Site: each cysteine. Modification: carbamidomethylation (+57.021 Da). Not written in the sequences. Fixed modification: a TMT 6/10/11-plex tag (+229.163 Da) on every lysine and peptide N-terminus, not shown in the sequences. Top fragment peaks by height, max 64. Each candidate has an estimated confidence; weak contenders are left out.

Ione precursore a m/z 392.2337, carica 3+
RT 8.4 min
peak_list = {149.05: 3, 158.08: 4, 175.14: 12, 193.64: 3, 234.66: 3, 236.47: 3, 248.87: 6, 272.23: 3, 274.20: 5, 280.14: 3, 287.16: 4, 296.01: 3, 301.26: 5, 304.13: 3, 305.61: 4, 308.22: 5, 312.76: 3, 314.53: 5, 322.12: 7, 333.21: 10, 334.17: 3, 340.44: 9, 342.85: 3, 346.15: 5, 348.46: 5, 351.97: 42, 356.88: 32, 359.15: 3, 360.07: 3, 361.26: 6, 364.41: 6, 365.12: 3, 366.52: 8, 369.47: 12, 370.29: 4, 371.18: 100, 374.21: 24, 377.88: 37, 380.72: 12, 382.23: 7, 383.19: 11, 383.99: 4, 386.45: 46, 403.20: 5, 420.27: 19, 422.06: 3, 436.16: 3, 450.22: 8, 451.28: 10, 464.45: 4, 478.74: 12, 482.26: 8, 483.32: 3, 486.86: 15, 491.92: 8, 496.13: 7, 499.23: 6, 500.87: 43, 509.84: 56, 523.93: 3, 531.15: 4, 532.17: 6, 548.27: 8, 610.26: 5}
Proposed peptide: RLQQSGTR
Confidence: 0.99
PTMs: only the fixed ones; Molecular formula: C45[13C]4H88N17[15N]O15; Bonds covered: 4 of 7; Organism: Mus musculus
Marked peaks:
m/z 175.14: y1+
m/z 333.21: y3+
m/z 369.47: b4-H2O++
m/z 420.27: y4+
m/z 491.92: b7-H2O++
m/z 500.87: b7++
m/z 548.27: y5+

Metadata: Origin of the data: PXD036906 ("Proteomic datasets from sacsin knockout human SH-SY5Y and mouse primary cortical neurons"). Material from Mus musculus was analysed. The peptides come from proteins digested with trypsin. Fragmentation was done with CID. MS2 resolution: low (0.5 m/z tolerance).